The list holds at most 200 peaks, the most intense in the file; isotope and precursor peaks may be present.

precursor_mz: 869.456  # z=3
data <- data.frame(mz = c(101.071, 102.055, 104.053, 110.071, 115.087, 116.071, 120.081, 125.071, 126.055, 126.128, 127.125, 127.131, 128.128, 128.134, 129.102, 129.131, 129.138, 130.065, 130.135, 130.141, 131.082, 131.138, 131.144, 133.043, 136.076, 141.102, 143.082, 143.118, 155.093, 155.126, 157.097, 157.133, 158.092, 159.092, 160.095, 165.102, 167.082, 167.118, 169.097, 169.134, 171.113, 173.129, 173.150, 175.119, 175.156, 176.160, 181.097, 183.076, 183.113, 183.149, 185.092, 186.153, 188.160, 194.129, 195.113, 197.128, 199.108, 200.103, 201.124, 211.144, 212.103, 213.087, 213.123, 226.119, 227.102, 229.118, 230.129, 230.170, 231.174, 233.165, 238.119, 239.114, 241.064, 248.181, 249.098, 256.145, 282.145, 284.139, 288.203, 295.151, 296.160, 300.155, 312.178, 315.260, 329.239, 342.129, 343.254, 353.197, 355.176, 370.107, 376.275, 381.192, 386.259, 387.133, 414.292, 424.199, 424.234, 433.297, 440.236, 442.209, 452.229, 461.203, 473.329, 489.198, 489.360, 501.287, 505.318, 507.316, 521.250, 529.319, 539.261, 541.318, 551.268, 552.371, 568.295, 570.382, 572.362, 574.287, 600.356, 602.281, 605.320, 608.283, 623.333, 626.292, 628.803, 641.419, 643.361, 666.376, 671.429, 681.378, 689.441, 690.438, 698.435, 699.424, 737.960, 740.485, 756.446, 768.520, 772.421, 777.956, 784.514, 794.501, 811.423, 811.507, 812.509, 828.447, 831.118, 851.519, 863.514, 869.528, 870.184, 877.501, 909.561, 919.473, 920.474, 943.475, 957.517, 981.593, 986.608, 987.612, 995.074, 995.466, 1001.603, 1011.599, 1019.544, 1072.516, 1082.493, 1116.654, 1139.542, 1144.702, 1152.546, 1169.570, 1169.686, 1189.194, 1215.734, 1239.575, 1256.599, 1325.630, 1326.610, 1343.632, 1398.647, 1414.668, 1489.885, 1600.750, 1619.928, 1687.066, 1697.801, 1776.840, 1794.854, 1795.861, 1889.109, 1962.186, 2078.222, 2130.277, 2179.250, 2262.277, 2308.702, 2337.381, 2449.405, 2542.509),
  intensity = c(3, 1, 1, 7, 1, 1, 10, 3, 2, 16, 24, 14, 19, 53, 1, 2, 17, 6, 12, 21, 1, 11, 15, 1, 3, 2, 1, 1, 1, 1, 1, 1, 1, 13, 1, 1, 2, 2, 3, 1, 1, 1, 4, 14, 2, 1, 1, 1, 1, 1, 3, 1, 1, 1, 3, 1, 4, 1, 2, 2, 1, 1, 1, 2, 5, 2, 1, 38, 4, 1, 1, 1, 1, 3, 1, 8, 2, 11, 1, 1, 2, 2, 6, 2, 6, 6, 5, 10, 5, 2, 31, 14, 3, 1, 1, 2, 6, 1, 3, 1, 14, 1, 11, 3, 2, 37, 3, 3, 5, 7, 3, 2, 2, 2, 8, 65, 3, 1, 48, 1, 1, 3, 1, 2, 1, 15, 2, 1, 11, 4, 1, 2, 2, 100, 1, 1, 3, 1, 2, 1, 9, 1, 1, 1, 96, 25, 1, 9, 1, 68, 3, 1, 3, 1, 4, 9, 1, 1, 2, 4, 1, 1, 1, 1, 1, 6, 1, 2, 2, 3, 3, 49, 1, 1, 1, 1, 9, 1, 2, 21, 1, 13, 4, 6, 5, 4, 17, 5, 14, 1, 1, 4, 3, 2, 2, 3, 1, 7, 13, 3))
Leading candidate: [+229.1629]-VGDVVLPPWASSPEDFIQQHR [99%]
Modifications: a TMT 6/10/11-plex tag on the N-terminus | Formula: C116[13C]4H181N30[15N]O34 | Intensity explained: 67% | Backbone bonds with an ion: 20 of 20 | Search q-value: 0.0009 | Order taken from the database: none
Peak assignments:
Imm-Q 101.071
Imm-E 102.055
Imm-H 110.071
Imm-F 120.081
reporter ion 126.128
reporter ion 127.125
reporter ion 127.131
reporter ion 128.128
reporter ion 128.134
reporter ion 129.131
reporter ion 129.138
reporter ion 130.135
reporter ion 130.141
reporter ion 131.138
reporter ion 131.144
SP-CO internal 157.097
y(1)-NH3+ 158.092
Imm-W 159.092
Imm-W iso1 160.095
SP-H2O internal 167.082
PP-CO internal 167.118
y(1)+ 175.119
LP-CO internal 183.149
SP internal 185.092
PP internal 195.113
PE-CO internal 199.108
LP internal 211.144
PE internal 227.102
intact tag 230.170
intact tag iso1 231.174
PW-CO internal 256.145
PW internal 284.139
y(2)-NH3+ 295.151
y(2)+ 312.178
b(1)+ 329.239
PED internal 342.129
PWA internal 355.176
PPW internal 381.192
b(2)+ 386.259
y(3)+ 440.236
PWAS internal 442.209
PPWA internal 452.229
PEDF internal 489.198
b(3)+ 501.287
PPWAS internal 539.261
y(4)-NH3+ 551.268
y(4)+ 568.295
a(4)+ 572.362
b(4)+ 600.356
PEDFI internal 602.281
PPWASS internal 626.292
y(10)++ 628.803
a(5)+ 671.429
y(5)+ 681.378
b(5)+ 699.424
a(6)+ 784.514
b(6)-H2O+ 794.501
y(6)-NH3+ 811.423
b(6)+ 812.509
y(6)+ 828.447
b(7)+ 909.561
y(7)+ 943.475
y(8)+ 1072.516
y(9)-NH3+ 1152.546
y(9)+ 1169.570
y(10)-NH3+ 1239.575
y(10)+ 1256.599
y(11)-H2O+ 1325.630
y(11)-NH3+ 1326.610
y(11)+ 1343.632
y(12)+ 1414.668
y(13)+ 1600.750
y(14)+ 1697.801
y(15)-H2O+ 1776.840
y(15)+ 1794.854
y(15)+ iso1 1795.861

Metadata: Sample species: Homo sapiens. Sample details: material: esophageal biopsy; multiplexed: Barrett's esophagus, paired adjacent normal and non-Barrett's control biopsies. The sample was digested using trypsin. For these measurements the instrument was Q Exactive HF-X. Multiply charged fragments may be listed at their singly charged m/z, since the data were charge-deconvoluted.